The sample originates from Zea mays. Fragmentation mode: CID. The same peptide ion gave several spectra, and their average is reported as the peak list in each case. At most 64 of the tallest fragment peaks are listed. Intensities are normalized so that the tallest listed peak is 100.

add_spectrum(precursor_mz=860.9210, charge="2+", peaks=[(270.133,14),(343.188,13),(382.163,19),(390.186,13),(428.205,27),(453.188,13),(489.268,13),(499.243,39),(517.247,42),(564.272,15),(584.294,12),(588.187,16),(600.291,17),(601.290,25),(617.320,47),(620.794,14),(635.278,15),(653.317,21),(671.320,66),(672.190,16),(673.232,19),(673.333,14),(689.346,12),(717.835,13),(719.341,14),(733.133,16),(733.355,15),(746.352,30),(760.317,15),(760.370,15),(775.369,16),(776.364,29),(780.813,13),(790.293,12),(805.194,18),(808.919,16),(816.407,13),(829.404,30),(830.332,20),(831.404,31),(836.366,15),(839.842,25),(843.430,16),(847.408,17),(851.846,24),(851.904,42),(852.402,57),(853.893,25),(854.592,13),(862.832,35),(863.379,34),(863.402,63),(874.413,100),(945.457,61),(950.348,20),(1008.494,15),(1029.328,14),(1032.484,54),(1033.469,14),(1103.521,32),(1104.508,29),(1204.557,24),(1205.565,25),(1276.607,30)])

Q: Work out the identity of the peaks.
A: 390.19: y3, 489.27: y4, 617.32: y5, 746.35: y6, 874.41: y8, 945.46: y9, 1032.48: y10, 1103.52: y11, 1204.56: y12, 517.25: b6, 689.35: b8, 776.36: b9, 847.41: b10, 1104.51: b13, 270.13: b3-18, 428.21: b5-18, 499.24: b6-18, 600.29: b7-18, 671.32: b8-18, 829.40: b10-18, 851.90: precursor-18^2, 852.40: precursor-17^2, 1205.57: y12 M+1

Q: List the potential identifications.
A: {"SLSSAATASAGAEQVNEK": "99%"}